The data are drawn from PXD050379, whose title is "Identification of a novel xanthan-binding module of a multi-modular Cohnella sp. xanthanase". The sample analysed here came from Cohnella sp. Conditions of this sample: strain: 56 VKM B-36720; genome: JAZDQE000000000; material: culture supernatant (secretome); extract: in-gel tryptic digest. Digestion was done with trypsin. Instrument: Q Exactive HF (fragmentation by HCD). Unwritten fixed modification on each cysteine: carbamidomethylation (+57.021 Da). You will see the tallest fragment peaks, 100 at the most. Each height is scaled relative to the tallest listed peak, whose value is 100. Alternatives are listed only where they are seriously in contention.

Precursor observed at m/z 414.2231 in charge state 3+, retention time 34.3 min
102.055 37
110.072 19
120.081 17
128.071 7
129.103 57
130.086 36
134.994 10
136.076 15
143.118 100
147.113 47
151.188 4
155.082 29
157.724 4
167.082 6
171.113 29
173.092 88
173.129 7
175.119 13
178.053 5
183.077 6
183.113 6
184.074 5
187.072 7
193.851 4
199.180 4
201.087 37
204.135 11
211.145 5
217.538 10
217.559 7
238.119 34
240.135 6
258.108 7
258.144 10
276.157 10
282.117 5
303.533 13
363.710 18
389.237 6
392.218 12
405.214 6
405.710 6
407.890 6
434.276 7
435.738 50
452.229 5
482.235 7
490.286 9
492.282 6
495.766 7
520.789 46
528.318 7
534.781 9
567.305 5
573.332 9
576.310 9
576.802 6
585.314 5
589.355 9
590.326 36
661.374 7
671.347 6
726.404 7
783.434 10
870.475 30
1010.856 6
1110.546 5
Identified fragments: {"102.055": "imm. E", "110.072": "imm. H", "129.103": "y(1)-H2O", "130.086": "y(1)-NH3", "143.118": "GI-CO internal", "147.113": "y(1)", "171.113": "GI internal", "173.092": "a(2)", "183.077": "b(2)-H2O", "187.072": "EG internal", "201.087": "b(2)", "258.108": "b(3)", "258.144": "y(2)-H2O", "276.157": "y(2)", "282.117": "SGH internal", "363.710": "y(6)++", "389.237": "y(3)", "392.218": "y(7)++", "435.738": "y(8)++", "490.286": "y(4)", "492.282": "y(9)++", "520.789": "y(10)++", "576.310": "y(11)-H2O++", "576.802": "y(11)-NH3++", "585.314": "y(11)++", "589.355": "y(5)", "726.404": "y(6)", "783.434": "y(7)", "870.475": "y(8)"}
Peptide: AEGISGHVTLEK - 99%
PTMs: none
Formula: C53H89N15O19
Monoisotopic mass: 1239.6459 Da
Error: +1.3 ppm
Intensity explained: 67%
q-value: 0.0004
Precursor neutral mass: 1239.647 Da
Residues the ladder does not order: none